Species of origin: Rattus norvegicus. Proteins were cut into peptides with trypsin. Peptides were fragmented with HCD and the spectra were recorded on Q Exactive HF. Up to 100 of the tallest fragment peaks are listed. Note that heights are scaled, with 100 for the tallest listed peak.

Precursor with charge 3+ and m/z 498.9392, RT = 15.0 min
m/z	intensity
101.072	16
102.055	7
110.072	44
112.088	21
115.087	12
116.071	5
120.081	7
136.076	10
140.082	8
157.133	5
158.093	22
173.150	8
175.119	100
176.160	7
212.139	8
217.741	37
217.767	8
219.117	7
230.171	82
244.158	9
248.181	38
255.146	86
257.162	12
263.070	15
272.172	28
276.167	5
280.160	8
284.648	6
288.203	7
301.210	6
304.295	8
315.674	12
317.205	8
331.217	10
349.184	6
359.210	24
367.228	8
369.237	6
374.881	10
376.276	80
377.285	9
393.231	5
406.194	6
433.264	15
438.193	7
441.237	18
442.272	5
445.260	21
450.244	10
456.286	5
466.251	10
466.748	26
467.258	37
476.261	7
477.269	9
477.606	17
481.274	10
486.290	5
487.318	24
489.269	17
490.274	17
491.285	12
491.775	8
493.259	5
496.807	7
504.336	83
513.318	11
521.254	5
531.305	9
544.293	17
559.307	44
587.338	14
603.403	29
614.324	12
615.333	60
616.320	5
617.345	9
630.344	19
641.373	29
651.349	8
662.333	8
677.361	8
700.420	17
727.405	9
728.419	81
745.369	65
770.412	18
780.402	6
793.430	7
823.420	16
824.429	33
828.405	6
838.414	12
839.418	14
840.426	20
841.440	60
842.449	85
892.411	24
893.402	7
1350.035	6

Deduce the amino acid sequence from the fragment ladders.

With a charge of 3+, the precursor at m/z 498.9392 amounts to 1493.796 Da as a neutral molecule.

y ions in order from the C-terminus, measured from water plus a proton (19.018):
y1 376.276: +357.258 = K(+229.16)
y2 504.336: +128.060 = Q
y3 603.403: +99.067 = V
Beyond the last y ion, up to the whole peptide (MH+): 891.40 = a stretch that the mass alone does not identify

b ions read from the N-terminal end; the starting point is a proton (1.007):
b1 317.205: +316.198 = S with the terminal +229.16
b2 445.260: +128.055 = Q
b3 559.307: +114.047 = N
b4 630.344: +71.037 = A
b5 745.369: +115.025 = D
b6 892.411: +147.042 = M(+15.99)
Step from the last b ion to MH+ less water: 584.38 = a stretch that the mass alone does not identify

Peptide: [TMT6plex]-SQNADM[Oxidation]VQK[TMT6plex] | calculated mass: 1493.791 Da.

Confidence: 0.99
Matched peaks: {"101.072": "immonium Q", "230.171": "whole tag", "244.158": "y2-NH3++", "317.205": "b1", "376.276": "y1", "445.260": "b2", "477.606": "parent-CH4SO+++", "493.259": "parent-NH3+++", "504.336": "y2", "531.305": "a3", "559.307": "b3", "603.403": "y3", "630.344": "b4", "745.369": "b5", "828.405": "b6-CH4SO", "892.411": "b6"}